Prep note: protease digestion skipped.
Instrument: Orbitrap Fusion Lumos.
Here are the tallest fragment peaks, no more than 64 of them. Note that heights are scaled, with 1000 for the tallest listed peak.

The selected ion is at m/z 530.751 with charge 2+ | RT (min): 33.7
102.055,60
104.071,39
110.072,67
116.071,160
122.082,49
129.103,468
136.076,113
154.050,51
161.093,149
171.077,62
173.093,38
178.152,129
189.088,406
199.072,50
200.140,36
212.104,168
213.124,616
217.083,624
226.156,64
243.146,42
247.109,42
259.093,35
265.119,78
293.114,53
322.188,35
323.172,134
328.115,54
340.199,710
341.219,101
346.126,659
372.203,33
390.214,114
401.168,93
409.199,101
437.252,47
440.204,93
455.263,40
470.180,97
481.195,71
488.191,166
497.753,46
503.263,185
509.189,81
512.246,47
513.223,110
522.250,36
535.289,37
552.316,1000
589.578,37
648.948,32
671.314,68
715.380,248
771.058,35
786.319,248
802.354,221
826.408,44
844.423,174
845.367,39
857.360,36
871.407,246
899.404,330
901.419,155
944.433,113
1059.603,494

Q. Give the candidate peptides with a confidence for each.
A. SEEYPNKPP
Probability: 99%

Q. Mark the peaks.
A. 552.316 y5; 340.199 int PNK; 346.126 b3; 217.083 b2; 213.124 y2; 189.088 a2; 715.380 y6; 503.263 int YPNK; 844.423 y7; 212.104 int PN; 116.071 y1; 136.076 imm Y; 341.219 y3; 509.189 b4; 265.119 int EY-CO; 481.195 a4; 226.156 int KP; 102.055 imm E; 328.115 b3-H2O; 293.114 int EY; 199.072 b2-H2O; 437.252 y4-H2O; 826.408 y7-H2O; 243.146 int NK; 455.263 y4; 535.289 y5-NH3; 259.093 int EE

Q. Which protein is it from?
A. Ubiquitin-conjugating enzyme E2 B (UBE2B, P63146), residues 60 to 68.

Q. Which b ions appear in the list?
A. b2, b3 and b4.

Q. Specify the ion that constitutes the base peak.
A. The annotation at m/z 552.316 is y5, which stands for the last 5 residues (PNKPP), charge 1+.